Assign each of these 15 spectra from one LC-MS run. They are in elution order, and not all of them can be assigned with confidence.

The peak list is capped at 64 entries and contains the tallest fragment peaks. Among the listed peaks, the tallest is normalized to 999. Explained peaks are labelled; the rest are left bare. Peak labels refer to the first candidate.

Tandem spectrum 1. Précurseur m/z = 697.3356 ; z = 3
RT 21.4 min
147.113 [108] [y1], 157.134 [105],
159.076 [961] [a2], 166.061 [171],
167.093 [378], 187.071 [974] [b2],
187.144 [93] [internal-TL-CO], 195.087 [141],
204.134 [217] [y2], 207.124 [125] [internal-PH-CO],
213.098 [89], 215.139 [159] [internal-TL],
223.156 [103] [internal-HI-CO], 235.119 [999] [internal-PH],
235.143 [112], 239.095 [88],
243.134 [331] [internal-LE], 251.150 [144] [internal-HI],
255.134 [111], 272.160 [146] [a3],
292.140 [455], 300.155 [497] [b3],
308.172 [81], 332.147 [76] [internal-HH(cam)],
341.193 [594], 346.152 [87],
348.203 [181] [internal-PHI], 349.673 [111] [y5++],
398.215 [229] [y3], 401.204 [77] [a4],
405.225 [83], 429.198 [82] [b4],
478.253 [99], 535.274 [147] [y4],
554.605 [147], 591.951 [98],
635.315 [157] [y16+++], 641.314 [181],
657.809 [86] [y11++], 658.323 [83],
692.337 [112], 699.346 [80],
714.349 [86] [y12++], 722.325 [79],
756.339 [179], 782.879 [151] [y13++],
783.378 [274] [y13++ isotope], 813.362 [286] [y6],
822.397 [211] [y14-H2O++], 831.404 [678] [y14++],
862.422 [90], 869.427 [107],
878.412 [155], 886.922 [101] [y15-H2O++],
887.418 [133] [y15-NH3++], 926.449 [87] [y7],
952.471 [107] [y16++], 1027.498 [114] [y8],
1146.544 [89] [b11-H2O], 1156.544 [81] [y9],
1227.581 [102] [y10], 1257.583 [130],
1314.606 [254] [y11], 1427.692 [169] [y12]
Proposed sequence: DALEPHISAETLDYHH(cam)GK (long shot); alternatively DALEPHISAETLDYH(cam)HGK (long shot); alternatively DALEPHISAETLD(cam)YHHGK (long shot)

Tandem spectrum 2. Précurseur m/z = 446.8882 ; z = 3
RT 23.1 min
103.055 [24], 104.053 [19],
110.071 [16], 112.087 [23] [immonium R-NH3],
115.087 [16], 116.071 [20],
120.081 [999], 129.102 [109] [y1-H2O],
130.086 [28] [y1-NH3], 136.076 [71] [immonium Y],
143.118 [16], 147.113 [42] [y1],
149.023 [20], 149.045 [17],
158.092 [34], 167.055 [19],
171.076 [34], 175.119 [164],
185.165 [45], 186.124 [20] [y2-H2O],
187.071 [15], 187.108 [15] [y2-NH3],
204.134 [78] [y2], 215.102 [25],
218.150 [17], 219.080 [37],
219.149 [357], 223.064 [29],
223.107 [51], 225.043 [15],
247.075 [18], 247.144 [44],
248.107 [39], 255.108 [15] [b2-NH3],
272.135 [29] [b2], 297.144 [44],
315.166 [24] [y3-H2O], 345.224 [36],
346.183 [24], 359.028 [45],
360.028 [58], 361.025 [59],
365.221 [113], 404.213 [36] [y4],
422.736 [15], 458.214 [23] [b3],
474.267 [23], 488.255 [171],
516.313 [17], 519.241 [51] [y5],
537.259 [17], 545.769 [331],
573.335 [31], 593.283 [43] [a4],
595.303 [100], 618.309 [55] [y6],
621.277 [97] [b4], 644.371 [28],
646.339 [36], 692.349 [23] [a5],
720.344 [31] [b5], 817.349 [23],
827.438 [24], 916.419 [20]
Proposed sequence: RDWYVVDAEGK as its M+1 isotope (very likely)

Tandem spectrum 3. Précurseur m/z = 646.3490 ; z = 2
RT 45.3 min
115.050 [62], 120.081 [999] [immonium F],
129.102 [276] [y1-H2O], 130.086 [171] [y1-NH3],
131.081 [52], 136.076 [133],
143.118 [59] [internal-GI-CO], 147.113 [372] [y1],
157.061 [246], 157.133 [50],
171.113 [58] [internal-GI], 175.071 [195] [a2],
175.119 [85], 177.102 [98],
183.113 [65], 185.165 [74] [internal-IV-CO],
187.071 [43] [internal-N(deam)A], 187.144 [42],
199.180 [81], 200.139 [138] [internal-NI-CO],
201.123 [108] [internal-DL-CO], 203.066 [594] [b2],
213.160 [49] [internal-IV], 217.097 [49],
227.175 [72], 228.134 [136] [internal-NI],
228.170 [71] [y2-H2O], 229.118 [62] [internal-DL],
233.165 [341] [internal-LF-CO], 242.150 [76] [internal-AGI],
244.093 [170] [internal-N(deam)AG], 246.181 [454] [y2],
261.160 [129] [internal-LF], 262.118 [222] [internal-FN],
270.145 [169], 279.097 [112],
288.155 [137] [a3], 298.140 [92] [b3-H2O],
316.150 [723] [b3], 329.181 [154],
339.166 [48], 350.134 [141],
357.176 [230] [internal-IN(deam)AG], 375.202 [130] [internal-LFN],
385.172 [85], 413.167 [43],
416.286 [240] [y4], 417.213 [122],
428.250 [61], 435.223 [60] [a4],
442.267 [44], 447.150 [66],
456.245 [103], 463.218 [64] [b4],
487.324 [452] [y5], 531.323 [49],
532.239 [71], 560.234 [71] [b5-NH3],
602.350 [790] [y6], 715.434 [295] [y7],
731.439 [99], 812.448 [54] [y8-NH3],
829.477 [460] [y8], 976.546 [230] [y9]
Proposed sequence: SDLFNIN(deam)AGIVK (near certain)

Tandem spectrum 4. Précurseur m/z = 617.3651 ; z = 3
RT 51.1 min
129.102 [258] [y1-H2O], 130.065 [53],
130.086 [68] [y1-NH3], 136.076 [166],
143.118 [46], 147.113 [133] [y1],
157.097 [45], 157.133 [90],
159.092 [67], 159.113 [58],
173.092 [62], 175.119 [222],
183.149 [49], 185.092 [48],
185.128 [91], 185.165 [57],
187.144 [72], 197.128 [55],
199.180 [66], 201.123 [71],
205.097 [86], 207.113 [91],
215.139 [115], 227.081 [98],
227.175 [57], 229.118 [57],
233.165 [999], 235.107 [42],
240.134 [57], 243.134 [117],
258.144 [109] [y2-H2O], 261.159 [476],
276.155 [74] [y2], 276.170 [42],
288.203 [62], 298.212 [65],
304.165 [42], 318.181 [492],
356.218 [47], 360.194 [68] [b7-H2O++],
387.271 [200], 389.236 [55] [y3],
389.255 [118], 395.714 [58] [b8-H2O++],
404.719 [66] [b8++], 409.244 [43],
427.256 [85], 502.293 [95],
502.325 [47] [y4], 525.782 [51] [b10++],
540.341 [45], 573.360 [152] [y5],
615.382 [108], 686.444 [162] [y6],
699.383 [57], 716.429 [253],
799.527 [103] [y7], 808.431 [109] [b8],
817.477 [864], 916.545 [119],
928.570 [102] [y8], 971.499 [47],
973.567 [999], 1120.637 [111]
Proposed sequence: HKEVATAALELIAILEK as its M+1 isotope (near certain)

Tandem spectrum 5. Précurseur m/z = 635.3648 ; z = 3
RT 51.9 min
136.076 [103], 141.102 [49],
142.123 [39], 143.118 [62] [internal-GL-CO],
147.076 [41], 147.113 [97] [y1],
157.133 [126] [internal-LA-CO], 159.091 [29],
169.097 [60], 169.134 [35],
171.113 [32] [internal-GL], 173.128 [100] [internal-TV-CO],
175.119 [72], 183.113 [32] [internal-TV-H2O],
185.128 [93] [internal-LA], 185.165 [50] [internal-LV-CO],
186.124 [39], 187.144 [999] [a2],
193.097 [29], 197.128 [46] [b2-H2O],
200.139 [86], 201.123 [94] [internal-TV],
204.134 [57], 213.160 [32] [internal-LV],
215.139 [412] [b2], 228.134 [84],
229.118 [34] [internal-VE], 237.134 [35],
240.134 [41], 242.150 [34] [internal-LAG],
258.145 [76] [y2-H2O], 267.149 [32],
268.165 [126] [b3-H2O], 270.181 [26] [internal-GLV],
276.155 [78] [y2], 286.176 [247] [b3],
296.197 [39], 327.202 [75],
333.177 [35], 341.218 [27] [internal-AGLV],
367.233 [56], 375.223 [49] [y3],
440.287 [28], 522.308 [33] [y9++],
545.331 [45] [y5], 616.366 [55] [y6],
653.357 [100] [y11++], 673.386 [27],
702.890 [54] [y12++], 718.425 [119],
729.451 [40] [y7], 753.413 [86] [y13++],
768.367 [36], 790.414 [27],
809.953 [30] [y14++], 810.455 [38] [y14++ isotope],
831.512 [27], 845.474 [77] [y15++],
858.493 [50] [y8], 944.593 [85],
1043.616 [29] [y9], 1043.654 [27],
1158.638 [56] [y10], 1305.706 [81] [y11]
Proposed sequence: TLAITVFDK(cam)ELAGLVEK (likely)

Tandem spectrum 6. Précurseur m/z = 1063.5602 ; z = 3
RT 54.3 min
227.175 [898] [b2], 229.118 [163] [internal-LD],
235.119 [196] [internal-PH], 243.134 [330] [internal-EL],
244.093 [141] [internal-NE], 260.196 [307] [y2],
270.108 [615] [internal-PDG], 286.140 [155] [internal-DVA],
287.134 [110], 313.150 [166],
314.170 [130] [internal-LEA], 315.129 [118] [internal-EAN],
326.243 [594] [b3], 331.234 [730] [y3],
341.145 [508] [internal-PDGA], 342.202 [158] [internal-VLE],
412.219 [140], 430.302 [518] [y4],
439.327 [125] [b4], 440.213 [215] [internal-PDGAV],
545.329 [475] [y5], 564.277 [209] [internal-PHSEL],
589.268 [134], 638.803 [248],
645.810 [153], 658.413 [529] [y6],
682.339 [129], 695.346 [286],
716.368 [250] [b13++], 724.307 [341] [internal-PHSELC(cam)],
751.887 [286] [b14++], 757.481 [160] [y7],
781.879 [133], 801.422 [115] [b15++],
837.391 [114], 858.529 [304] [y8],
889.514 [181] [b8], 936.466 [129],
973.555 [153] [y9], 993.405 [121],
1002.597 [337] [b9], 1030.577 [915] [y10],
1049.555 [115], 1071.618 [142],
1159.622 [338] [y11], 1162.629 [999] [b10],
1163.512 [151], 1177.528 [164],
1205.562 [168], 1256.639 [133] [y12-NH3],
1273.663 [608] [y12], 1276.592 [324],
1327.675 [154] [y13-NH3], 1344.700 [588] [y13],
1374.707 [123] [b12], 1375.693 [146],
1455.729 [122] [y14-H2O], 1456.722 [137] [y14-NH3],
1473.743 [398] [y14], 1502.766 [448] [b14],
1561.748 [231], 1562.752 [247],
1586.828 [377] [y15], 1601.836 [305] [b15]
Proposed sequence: IIVLPHSELC(cam)PDGAVLEANEGDTVLDVALK as its M+1 isotope (near certain)

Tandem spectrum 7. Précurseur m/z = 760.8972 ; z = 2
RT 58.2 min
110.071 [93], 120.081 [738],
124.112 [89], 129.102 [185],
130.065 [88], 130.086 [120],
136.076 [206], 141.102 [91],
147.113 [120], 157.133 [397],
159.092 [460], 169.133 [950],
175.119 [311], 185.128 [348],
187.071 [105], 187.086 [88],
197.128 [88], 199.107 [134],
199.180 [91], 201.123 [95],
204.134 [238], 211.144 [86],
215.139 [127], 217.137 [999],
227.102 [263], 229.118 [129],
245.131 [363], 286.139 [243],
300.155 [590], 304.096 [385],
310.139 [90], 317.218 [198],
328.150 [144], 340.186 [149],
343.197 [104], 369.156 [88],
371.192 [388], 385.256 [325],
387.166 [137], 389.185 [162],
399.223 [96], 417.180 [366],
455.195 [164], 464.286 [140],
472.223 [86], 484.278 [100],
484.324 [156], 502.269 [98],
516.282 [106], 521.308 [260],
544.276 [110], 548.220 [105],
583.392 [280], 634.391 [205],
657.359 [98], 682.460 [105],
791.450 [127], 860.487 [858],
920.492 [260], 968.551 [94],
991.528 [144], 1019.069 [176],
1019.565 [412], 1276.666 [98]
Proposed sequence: none found

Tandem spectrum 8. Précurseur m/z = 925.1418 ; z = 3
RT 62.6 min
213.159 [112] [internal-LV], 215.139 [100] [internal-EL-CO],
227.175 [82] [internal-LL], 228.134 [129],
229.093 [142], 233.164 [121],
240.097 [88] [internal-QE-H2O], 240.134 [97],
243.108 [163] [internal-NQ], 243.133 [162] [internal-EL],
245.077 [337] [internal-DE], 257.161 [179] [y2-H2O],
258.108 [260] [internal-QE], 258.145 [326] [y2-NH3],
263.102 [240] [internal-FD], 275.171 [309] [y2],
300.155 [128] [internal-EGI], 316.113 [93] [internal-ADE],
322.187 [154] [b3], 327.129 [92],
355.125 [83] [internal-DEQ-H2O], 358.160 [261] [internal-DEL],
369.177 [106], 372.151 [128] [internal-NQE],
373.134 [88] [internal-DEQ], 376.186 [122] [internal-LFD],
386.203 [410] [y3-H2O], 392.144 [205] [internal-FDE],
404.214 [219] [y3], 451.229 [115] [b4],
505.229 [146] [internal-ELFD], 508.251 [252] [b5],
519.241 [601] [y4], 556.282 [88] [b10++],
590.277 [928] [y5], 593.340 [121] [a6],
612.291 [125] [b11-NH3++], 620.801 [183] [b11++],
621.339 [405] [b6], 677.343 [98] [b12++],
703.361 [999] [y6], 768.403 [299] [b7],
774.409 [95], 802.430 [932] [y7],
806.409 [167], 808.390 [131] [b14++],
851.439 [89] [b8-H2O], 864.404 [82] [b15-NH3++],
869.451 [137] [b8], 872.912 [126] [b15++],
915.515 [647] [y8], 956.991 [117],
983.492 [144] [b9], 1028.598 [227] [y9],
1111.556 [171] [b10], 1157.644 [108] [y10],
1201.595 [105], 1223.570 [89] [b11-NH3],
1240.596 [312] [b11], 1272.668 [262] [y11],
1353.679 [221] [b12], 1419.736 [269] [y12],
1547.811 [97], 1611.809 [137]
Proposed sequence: LAHEGIFTNQELFDELLVLADEQK as its M+1 isotope (near certain)

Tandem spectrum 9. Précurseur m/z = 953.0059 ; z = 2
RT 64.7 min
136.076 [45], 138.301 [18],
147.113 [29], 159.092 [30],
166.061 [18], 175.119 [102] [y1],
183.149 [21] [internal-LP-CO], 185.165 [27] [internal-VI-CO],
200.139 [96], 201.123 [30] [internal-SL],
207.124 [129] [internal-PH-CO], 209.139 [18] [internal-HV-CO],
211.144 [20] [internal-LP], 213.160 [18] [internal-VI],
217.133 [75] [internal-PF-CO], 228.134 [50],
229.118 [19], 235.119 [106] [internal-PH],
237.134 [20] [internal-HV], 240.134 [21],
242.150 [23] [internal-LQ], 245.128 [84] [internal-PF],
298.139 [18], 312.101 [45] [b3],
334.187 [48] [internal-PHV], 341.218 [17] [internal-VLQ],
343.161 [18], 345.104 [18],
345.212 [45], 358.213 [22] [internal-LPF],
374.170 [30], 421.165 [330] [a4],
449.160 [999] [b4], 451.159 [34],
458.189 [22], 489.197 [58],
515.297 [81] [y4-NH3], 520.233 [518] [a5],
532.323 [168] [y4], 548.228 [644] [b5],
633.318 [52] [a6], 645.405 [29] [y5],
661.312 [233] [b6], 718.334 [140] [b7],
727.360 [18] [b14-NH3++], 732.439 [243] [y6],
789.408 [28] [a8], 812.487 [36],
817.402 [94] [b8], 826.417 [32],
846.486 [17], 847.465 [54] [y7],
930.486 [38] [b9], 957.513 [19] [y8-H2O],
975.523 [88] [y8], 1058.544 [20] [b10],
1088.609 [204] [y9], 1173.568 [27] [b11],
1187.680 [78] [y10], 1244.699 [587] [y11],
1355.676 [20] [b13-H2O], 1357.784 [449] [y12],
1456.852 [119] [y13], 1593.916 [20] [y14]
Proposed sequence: C(pyrocam)APHVIGVLQDSLPFLR (likely)

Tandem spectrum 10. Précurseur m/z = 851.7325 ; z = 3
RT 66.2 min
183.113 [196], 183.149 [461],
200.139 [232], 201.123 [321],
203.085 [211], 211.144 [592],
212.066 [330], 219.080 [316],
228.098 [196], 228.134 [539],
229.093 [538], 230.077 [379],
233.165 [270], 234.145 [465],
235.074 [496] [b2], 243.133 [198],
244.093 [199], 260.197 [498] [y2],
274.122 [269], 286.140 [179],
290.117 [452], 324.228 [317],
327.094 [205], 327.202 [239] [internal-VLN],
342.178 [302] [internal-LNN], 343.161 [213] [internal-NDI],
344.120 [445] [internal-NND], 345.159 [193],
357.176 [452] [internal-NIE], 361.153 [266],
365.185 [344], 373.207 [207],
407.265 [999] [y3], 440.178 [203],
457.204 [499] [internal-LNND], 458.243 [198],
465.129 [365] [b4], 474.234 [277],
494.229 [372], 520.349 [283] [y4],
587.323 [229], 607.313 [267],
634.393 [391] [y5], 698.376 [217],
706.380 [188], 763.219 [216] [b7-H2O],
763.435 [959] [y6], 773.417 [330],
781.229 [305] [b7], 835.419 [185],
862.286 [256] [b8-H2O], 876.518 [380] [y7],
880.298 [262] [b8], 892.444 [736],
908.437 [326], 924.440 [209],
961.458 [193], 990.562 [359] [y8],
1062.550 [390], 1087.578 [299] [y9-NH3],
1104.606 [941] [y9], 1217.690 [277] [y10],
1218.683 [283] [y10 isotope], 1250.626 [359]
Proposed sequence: M(ox)SDDNN(deam)SVLNNDINNIENIFIK (toss-up); alternatively M(ox)SDDN(deam)NSVLNNDINNIENIFIK (toss-up)

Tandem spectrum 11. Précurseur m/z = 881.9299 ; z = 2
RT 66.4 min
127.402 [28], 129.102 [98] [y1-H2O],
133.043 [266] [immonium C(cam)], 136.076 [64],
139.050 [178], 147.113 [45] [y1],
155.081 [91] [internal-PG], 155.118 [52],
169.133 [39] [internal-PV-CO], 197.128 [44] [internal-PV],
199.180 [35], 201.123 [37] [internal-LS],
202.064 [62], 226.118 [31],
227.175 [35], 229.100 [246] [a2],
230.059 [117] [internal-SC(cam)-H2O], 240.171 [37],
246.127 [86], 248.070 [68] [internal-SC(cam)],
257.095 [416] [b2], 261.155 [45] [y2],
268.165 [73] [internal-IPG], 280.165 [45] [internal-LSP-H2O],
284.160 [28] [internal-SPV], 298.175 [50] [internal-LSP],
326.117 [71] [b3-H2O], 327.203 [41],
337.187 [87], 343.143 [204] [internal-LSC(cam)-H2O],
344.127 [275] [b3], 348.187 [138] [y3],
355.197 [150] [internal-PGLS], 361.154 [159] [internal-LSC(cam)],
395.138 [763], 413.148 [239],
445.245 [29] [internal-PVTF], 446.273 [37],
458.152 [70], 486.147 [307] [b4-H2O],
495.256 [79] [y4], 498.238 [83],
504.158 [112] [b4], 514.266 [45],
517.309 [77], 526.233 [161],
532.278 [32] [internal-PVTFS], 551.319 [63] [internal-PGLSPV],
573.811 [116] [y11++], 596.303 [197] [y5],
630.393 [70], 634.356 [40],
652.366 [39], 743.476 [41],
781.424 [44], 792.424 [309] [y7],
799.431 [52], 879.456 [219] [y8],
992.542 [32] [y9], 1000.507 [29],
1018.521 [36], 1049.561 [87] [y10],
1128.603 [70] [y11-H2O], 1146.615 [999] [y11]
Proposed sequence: C(pyrocam)LSC(cam)IPGLSPVTFSNK (likely)

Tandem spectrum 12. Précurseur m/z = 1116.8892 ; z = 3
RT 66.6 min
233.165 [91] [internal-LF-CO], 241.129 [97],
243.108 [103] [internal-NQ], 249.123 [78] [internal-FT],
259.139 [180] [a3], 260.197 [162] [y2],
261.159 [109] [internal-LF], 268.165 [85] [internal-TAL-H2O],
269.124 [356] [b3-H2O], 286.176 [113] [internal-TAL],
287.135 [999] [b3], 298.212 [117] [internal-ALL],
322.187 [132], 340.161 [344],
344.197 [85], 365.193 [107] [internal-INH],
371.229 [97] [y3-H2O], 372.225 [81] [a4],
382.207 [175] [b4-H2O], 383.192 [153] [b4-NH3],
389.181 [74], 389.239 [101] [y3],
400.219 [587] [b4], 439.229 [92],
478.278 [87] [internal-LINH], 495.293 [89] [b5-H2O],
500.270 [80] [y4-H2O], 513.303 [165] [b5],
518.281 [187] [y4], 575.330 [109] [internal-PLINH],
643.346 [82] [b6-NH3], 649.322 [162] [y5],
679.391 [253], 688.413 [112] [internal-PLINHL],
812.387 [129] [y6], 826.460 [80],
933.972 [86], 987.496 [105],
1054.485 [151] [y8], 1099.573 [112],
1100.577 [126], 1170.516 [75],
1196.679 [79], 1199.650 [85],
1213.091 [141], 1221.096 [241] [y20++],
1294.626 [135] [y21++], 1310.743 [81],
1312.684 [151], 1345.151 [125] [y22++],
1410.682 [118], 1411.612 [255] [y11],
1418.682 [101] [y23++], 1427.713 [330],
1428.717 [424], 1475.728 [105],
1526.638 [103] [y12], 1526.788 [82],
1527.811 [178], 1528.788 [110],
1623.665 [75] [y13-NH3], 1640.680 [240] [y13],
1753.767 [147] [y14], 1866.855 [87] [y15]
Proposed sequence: NTALLFTFPLINHLINN(deam)NQDQNYMEEIK (very likely); alternatively NTALLFTFPLINHLINNN(deam)QDQNYMEEIK (long shot)

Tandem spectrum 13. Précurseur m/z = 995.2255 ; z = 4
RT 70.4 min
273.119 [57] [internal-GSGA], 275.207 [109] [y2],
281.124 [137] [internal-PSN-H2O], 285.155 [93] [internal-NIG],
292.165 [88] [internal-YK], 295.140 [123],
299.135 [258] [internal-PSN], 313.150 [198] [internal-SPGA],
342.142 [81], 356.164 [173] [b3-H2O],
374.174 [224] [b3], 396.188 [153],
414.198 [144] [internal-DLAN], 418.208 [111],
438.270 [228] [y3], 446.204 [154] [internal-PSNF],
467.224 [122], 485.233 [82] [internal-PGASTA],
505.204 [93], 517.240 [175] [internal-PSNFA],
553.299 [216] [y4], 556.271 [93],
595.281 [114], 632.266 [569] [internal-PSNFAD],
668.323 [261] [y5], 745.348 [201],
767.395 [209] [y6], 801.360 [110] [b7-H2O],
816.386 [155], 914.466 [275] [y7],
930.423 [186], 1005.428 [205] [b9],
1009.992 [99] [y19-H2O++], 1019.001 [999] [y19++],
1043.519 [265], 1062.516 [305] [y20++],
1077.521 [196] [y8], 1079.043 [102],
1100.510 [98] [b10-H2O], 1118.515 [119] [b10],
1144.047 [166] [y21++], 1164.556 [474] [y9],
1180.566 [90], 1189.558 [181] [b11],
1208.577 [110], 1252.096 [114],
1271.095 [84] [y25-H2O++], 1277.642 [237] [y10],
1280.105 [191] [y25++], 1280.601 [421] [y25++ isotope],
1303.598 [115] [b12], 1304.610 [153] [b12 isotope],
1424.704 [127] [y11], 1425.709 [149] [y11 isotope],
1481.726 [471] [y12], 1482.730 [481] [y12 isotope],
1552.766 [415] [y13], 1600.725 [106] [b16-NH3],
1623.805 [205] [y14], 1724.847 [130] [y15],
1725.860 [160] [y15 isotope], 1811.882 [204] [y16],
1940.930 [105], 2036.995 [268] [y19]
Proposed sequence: EMLPSNFADLANIGSGAYSPGASTAAGFLSYFVDDYKK as its M+3 isotope (very likely)

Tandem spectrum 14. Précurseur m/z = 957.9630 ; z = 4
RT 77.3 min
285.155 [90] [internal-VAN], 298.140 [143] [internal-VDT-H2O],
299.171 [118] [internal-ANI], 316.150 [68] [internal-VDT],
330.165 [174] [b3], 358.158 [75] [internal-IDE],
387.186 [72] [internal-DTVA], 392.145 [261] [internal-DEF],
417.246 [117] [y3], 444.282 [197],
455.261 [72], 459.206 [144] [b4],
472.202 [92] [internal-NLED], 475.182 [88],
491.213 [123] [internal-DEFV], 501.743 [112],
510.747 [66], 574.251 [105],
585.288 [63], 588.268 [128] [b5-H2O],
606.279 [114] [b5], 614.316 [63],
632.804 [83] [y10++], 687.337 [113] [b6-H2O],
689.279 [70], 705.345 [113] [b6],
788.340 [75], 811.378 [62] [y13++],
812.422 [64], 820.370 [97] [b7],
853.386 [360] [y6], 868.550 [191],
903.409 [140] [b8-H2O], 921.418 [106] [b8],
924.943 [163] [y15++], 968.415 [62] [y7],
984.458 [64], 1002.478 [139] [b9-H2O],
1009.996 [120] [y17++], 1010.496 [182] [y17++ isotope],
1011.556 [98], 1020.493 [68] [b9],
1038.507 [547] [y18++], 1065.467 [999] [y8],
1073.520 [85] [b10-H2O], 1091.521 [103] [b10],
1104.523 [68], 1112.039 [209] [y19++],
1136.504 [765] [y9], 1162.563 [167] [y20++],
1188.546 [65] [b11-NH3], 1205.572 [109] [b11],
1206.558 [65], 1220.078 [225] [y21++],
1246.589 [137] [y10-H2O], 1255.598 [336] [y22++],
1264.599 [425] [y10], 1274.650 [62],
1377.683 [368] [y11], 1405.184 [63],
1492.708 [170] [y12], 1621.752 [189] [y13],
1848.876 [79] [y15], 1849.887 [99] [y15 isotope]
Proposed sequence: TIDEFVDTVANIADTFGGINLEDIKAPDC(cam)FEIER as its M+1 isotope (very likely); alternatively TIDEFVDTVAN(deam)IADTFGGINLEDIKAPDC(cam)FEIER (long shot)

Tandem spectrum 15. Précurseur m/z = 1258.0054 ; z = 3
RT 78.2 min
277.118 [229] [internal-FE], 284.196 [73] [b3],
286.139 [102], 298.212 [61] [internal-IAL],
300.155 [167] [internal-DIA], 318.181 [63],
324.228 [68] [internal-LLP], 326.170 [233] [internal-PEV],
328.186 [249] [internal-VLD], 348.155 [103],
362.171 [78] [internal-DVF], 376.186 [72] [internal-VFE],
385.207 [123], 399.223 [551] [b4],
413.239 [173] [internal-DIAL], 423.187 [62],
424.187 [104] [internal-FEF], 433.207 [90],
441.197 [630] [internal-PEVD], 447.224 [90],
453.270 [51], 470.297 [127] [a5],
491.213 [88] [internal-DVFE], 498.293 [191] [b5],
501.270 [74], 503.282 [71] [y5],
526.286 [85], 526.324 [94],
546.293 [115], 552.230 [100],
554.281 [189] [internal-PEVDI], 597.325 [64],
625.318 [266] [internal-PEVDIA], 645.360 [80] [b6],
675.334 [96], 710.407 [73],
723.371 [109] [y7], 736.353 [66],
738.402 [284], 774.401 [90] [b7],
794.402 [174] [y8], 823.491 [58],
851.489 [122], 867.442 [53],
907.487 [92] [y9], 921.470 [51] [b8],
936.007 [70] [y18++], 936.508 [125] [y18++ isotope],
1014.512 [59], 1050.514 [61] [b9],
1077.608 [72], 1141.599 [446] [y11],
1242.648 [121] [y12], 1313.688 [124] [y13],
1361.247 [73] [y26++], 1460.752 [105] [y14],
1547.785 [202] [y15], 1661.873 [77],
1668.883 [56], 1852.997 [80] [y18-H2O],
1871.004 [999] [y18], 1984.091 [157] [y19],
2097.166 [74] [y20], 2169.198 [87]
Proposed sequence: AVLDVFEFEPEVDIALLPLLSFATPHIAGYGLEGK as its M+1 isotope (near certain)

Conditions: Source species: Aliivibrio salmonicida LFI1238. Recorded for this sample: strain: LFI1238; medium: minimal medium with 1% beta-chitin as sole carbon source; time: mid-exponential phase. The protein sample was treated with trypsin for digestion. Precursors were fragmented using HCD; instrument: Q Exactive.